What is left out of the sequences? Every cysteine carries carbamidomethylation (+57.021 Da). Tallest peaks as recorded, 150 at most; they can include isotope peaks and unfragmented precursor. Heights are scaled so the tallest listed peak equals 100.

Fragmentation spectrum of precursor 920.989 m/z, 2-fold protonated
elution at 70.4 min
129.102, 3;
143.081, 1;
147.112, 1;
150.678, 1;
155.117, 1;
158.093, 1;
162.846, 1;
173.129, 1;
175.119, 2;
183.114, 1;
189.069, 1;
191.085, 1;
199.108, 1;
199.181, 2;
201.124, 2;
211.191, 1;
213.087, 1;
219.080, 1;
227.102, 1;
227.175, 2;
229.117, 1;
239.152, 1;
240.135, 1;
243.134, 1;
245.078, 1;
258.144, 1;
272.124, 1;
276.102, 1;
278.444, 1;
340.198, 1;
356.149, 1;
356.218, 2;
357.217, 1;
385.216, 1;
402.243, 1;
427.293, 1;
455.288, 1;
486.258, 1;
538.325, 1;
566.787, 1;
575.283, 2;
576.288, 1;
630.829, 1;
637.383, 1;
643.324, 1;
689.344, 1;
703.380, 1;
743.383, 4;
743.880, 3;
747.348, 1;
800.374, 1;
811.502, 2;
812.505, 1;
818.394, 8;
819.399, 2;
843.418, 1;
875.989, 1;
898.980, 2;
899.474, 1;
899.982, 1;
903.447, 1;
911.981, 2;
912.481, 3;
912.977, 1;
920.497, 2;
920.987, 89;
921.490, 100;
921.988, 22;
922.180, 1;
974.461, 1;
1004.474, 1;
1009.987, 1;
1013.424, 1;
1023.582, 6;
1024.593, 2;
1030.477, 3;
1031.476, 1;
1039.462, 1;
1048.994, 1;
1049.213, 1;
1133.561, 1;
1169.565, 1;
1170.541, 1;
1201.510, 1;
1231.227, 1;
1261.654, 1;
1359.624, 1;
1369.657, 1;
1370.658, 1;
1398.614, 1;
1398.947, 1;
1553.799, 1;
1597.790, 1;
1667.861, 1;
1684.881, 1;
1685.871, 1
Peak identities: y_1 = 175.119, y_3 = 402.243, y_6 = 747.348, y_7 = 818.394, y_9 = 1030.477, y_11^2+ = 643.324, y_13^2+ = 743.383, b_2 = 227.175, b_3 = 356.218, b_4 = 455.288, b_7 = 811.502, b_9 = 1023.582, y_1-NH3 = 158.093, y_3-NH3 = 385.216, y_12-NH3 = 1369.657, y_14-NH3 = 1597.790, b_5-H2O = 538.325, b_6-H2O = 637.383, a_2 = 199.181, a_4 = 427.293, precursor-H2O^2+ = 911.981, precursor-NH3^2+ = 912.481, precursor^2+ = 920.987, int. VT-CO = 173.129, int. VT-H2O = 183.114, int. VT = 201.124, int. PD = 213.087, int. EV = 229.117, int. LE = 243.134, b_3 isotope = 357.217, y_13^2+ isotope = 743.880, b_7 isotope = 812.505, y_7 isotope = 819.399, precursor-NH3^2+ isotope = 912.977, precursor^2+ isotope = 921.490, precursor^2+ 2nd isotope = 921.988, b_9 isotope = 1024.593, y_9 isotope = 1031.476, y_12-NH3 isotope = 1370.658
Call: LLEVTVRPDAGQCNLR
P(correct): 99%
Modified residues: only the fixed ones; Formula: C77H133N25O25S; Intensity explained: 90%; Bonds covered: 9 of 15; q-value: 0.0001; Neutral mass: 1839.963 Da; Order not fixed by the main ion series: V6-R7, P8-D9, G11-C13, N14-L15

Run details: Taxon: Nematostella vectensis. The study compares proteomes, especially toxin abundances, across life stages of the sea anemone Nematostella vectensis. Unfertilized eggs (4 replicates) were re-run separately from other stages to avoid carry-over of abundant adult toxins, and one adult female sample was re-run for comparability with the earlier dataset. Protein cleavage by trypsin. Instrument: Q Exactive, HCD.